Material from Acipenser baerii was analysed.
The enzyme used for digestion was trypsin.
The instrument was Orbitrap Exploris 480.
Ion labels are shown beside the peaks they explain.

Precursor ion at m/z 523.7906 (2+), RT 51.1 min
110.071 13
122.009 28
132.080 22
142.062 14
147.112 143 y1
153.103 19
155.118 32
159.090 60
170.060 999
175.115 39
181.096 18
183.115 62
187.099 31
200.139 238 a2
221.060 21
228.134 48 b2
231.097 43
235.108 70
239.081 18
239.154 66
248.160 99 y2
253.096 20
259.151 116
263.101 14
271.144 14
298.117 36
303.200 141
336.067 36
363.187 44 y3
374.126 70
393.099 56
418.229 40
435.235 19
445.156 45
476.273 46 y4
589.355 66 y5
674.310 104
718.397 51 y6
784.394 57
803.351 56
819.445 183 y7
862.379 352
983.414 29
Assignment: NITELLDTK
Posterior probability: 99%
Next best: none
Mods: none
Molecular formula: C45H79N11O17
Monoisotopic mass: 1045.5655 Da
Matched intensity: 25%
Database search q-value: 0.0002
Precursor neutral mass: 1045.567 Da